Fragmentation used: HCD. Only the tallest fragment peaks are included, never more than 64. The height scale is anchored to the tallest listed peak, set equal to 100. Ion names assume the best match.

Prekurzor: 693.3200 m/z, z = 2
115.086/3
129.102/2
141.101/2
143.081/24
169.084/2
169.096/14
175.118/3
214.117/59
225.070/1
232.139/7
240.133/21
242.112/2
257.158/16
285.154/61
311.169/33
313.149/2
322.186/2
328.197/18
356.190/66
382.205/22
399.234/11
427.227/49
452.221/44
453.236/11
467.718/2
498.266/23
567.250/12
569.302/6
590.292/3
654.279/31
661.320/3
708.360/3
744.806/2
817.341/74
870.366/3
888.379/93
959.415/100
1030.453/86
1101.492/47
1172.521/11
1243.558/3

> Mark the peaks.
175.118  y1
232.139  y2
452.221  y4
567.250  y5
654.279  y6
817.341  y7
888.379  y8
959.415  y9
1030.453  y10
1101.492  y11
1172.521  y12
1243.558  y13
143.081  b2
214.117  b3
285.154  b4
356.190  b5
427.227  b6
498.266  b7
569.302  b8
870.366  y8-18
115.086  a2
257.158  a4
328.197  a5
399.234  a6

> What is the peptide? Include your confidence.
AAAAAAAAYSDGYGR
Assignment confidence: 99%
Other candidates: n/a

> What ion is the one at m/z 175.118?
The ion y1 accounts for m/z 175.118: the last residue (R), charge 1+.